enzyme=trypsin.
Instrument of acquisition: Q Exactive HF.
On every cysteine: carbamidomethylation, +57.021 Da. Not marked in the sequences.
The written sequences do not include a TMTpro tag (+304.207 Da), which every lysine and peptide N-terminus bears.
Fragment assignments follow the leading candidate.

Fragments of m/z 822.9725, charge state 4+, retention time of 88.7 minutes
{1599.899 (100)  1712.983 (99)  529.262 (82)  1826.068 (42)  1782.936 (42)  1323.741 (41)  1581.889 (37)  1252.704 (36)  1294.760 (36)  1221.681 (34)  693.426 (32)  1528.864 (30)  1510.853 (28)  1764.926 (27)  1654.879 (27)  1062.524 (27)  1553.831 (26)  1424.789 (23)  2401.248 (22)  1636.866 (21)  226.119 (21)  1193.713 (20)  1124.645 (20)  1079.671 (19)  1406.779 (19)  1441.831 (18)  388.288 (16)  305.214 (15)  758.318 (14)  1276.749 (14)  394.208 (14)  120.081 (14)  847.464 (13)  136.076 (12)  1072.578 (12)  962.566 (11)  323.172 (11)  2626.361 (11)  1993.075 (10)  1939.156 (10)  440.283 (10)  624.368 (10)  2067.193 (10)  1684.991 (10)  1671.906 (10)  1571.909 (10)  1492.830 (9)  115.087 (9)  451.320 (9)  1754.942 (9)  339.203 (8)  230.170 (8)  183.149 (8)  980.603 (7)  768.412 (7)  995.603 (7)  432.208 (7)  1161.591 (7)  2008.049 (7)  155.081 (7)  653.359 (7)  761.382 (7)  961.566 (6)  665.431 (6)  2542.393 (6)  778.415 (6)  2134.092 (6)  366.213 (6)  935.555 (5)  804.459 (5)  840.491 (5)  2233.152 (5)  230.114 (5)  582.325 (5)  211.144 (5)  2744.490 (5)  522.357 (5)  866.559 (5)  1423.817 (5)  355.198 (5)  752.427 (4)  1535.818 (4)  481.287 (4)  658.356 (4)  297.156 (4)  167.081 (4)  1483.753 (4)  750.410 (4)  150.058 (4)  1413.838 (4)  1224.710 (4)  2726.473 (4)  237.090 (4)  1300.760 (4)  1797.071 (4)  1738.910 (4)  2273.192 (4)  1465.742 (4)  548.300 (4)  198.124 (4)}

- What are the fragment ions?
  m/z 432.208: y4
m/z 529.262: y5 +P
m/z 961.566: y6 +K
m/z 481.287: y6^2
m/z 1221.681: y8 +PY
m/z 548.300: b3 +GAD
m/z 980.603: b4 +K
m/z 1079.671: b5 +V
m/z 1193.713: b6 +N
m/z 1294.760: b7 +T
m/z 1441.831: b8 +F
m/z 1528.864: b9 +S
m/z 1599.899: b10 +A
m/z 1712.983: b11 +L
m/z 1826.068: b12 +L
m/z 1939.156: b13 +L
m/z 1571.909: b21^2
m/z 230.114: y2-18
m/z 1276.749: b7-18
m/z 1423.817: b8-18
m/z 1510.853: b9-18
m/z 1581.889: b10-18
m/z 1413.838: a8
m/z 1684.991: a11
m/z 693.426: internal PYK
m/z 120.081: immonium F
m/z 136.076: immonium Y
m/z 305.214: cleaved tag

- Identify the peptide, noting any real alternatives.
  GADKVNTFSALLLEPYKPPSTQ - 99%

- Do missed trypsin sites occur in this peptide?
  Cleavage did not occur after K4; the total is 1.